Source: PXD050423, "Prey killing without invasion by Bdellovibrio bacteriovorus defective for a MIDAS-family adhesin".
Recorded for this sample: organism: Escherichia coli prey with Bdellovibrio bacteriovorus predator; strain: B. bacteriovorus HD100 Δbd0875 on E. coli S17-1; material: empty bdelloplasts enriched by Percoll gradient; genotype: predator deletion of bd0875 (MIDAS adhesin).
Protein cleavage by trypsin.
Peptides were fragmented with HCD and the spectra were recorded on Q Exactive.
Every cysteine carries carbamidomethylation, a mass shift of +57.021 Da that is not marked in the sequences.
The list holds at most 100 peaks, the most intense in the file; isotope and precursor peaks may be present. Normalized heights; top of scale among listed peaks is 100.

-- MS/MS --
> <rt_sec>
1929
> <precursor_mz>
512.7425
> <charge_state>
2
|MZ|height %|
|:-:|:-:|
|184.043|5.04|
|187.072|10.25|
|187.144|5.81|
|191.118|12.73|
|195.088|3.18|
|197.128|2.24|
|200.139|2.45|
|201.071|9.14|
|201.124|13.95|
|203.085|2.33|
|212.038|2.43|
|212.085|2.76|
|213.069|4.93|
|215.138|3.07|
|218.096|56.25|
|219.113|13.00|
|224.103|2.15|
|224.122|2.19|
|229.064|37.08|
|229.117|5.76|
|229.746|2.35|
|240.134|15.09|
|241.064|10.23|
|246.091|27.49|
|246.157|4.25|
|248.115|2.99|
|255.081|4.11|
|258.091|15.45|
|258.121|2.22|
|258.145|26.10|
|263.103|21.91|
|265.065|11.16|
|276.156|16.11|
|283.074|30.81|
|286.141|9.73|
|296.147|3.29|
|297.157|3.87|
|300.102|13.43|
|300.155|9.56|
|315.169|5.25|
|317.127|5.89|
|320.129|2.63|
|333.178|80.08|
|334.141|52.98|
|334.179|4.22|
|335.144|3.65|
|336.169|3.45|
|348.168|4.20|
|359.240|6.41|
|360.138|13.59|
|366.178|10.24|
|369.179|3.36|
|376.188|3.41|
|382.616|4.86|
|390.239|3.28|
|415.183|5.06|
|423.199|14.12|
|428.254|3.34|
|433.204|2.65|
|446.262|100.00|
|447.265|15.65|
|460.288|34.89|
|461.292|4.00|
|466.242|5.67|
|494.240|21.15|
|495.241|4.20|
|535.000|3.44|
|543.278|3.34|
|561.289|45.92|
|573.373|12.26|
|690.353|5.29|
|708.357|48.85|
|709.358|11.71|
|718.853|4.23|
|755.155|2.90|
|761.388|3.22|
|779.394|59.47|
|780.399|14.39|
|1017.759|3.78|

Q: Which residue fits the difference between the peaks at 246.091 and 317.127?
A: Peak-to-peak difference 71.036; matches alanine (A), residue mass 71.037.

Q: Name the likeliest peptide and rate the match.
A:
- NMAFDLGEK, 0.99

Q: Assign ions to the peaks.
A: 187.072 internal GE; 191.118 internal AF-CO; 201.124 internal DL-CO; 203.085 internal MA; 218.096 a2; 219.113 internal AF; 229.064 b2-NH3; 229.117 internal DL; 246.091 b2; 258.145 y2-H2O; 263.103 internal FD; 276.156 y2; 286.141 internal DLG; 300.102 b3-NH3; 300.155 internal LGE; 315.169 y3-H2O; 317.127 b3; 333.178 y3; 334.141 internal AFD; 334.179 y3 13C; 335.144 internal AFD 13C; 376.188 internal FDL; 415.183 internal DLGE; 428.254 y4-H2O; 446.262 y4; 447.265 y4 13C; 543.278 y5-H2O; 561.289 y5; 690.353 y6-H2O; 708.357 y6; 709.358 y6 13C; 761.388 y7-H2O; 779.394 y7; 780.399 y7 13C

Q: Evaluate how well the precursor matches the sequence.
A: The m/z calculates to 512.7420, so the error is +0.9 ppm.